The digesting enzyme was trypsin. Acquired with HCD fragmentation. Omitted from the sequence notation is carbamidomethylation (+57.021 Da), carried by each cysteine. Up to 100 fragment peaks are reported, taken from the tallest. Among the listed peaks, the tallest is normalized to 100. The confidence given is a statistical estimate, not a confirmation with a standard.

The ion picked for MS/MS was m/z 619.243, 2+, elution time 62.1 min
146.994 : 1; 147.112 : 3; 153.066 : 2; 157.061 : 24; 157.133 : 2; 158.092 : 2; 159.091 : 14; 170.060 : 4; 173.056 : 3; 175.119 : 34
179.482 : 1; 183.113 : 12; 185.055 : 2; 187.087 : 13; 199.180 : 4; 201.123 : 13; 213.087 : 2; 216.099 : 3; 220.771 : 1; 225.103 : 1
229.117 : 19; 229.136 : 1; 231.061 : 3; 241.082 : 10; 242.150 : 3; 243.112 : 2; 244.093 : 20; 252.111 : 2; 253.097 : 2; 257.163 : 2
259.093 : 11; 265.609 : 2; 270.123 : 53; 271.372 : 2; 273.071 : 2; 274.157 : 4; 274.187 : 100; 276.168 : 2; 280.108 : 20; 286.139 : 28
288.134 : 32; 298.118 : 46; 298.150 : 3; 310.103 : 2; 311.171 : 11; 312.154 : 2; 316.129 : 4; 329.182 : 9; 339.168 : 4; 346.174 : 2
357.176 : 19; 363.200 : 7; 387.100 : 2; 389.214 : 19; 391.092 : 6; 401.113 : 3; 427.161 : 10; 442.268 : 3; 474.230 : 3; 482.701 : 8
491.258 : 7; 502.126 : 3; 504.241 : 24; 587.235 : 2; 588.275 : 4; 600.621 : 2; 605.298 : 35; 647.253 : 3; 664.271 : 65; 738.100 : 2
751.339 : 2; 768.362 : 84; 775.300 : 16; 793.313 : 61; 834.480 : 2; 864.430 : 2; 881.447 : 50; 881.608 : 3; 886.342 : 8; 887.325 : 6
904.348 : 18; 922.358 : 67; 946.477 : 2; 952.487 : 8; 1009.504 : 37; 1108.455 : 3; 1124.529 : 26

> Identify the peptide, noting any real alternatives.
EWEECDDVR 0.99

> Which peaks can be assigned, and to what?
158.092 y1-NH3; 159.091 Imm-W; 175.119 y1; 231.061 int DD; 241.082 int EE-H2O; 257.163 y2-NH3; 259.093 int EE; 274.187 y2; 288.134 a2; 298.118 b2-H2O; 316.129 b2; 389.214 y3; 391.092 int CDD; 427.161 b3-H2O; 504.241 y4; 664.271 y5; 775.300 y6-H2O; 793.313 y6; 904.348 y7-H2O; 922.358 y7
Apparently also in the isolation window: LDGALYNQSTR [z=2] - 229.117 b2; 276.168 y2; 286.139 b3; 357.176 b4; 363.200 y3; 491.258 y4; 605.298 y5; 768.362 y6; 881.447 y7; 952.487 y8; 1009.504 y9; 1124.529 y10